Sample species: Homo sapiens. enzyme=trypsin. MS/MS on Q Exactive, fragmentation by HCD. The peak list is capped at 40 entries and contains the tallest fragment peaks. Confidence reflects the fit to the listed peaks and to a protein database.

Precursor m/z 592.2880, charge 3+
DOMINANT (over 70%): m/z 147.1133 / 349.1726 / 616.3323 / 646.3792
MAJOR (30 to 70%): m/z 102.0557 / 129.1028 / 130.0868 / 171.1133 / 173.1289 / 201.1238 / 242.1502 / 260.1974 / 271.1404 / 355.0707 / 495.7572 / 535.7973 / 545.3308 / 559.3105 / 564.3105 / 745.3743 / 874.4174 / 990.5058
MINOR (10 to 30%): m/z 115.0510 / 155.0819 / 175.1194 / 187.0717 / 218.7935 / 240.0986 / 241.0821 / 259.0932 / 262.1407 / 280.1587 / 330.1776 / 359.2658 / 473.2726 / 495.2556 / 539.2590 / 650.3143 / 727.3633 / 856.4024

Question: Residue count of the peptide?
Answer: It has 16 residues.

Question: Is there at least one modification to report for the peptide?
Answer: Yep: a diglycine remnant of ubiquitin on K3.

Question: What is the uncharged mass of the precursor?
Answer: Mass (neutral) 1773.842 Da, computed as (m/z − 1.00728) × 3.

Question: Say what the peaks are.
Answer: 147.1133 = y1, 262.1407 = y2, 349.1726 = y3, 559.3105 = y5, 280.1587 = y5++, 616.3323 = y6, 745.3743 = y7, 874.4174 = y8, 201.1238 = b2, 129.1028 = y1-H2O, 130.0868 = y1-NH3, 727.3633 = y7-H2O, 856.4024 = y8-H2O, 173.1289 = a2, 115.0510 = int GG, 155.0819 = int GP, 187.0717 = int GE, 241.0821 = int EE-H2O, 259.0932 = int EE, 330.1776 = int SK(gg), 102.0557 = imm(E)

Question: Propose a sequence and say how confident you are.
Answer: LSK(gg)SQGGEEEGPLSDK (confident)